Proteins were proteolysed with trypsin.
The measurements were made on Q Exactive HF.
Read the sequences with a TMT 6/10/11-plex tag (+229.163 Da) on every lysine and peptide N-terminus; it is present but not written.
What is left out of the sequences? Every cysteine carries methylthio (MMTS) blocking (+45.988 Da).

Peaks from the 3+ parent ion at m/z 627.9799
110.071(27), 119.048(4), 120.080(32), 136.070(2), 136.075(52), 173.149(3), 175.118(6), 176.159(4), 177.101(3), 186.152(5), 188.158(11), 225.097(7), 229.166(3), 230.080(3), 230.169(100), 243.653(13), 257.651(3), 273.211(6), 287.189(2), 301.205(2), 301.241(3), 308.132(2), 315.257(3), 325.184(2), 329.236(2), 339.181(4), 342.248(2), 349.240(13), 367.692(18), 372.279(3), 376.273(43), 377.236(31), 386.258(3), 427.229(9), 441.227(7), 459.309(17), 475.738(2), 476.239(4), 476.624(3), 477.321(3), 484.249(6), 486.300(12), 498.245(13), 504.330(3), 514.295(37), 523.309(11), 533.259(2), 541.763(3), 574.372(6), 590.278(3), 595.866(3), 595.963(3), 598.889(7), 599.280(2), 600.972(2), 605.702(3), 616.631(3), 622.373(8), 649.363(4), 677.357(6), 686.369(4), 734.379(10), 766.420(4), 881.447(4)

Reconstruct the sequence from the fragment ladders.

Precursor record: m/z 627.9799 | charge 3+ | neutral mass 1880.918 Da.

y-ion ladder, read starting at the C-terminus, from H2O plus a proton (19.018):
y1 376.273: +357.255 = K(+229.16)
y2 523.309: +147.036 = M(+15.99)
y3 686.369: +163.060 = Y
From: last y ion; to: whole peptide (MH+); difference: 1195.56 = a stretch that the mass alone does not identify

From a start of one proton (1.007), the b ions read from the N-terminal end:
b1 377.236: +376.229 = F with the terminal +229.16
b2 514.295: +137.059 = H
b3 677.357: +163.062 = Y
b4 734.379: +57.022 = G
b5 881.447: +147.068 = F

From b 881.447, y 686.369 and the neutral mass: 315.12 = tentatively E + W, order unknown

So far the sequence reads FHYGF<315.12>YM(ox)K, with masses in place of the unread parts.

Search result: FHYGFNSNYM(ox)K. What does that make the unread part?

Gap 315.12 -> NSN (315.118)
The peptide's calculated mass is 1880.929 Da.

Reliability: very high
What each peak is:
376.273	y1
523.309	y2
686.369	y3
377.236	b1
514.295	b2
257.651	b2++
677.357	b3
339.181	b3++
734.379	b4
367.692	b4++
881.447	b5
441.227	b5++
498.245	b6++
541.763	b7++
459.309	y2-CH4SO
622.373	y3-CH4SO
590.278	b8-NH3++
349.240	a1
486.300	a2
649.363	a3
110.071	H immonium
120.080	F immonium
136.075	Y immonium
230.169	whole tag